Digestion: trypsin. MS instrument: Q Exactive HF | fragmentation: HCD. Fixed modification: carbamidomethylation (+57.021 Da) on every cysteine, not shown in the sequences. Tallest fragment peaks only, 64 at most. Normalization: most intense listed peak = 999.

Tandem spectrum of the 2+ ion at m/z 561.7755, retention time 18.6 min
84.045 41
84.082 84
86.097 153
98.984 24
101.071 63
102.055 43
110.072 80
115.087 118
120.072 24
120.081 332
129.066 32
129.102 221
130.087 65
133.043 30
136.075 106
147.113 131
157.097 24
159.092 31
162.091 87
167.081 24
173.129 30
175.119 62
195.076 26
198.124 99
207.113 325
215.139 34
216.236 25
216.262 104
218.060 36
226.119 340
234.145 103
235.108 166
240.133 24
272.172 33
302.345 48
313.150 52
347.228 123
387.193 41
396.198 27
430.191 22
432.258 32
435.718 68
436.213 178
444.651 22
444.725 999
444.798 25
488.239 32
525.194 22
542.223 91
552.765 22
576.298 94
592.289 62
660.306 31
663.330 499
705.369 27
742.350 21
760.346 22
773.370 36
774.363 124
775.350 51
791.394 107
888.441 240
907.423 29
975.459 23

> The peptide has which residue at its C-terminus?
Lysine (K)

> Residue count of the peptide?
Length: 11 residues.

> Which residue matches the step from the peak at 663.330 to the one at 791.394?
A gap of 128.064 fits glutamine (Q), residue mass 128.059.

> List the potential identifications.
FSPQSGGDLSK (near certain)

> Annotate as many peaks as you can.
444.725,y9(2+)
663.330,y7
226.119,internal PQ
120.081,Imm-F
207.113,a2
888.441,y9
129.102,y1-H2O
436.213,y9-NH3(2+)
235.108,b2
86.097,Imm-L/I
147.113,y1
774.363,y8-NH3
347.228,y3
791.394,y8
234.145,y2
198.124,internal PQ-CO
576.298,y6
542.223,internal PQSGGD
84.082,Imm-K-NH3
435.718,y9-H2O(2+)
130.087,y1-NH3
101.071,Imm-Q
313.150,internal SPQ
387.193,y8-H2O(2+)
84.045,Imm-Q-NH3
488.239,y10(2+)
396.198,y8(2+)
552.765,precursor-H2O(2+)

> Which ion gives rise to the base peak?
The peak at m/z 444.725 is assigned to y9(2+), which represents the last 9 residues (PQSGGDLSK), charge 2+.

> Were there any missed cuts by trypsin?
None were missed.

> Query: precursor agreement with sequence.
Calculation gives m/z 561.7749, hence an error of +1.0 ppm.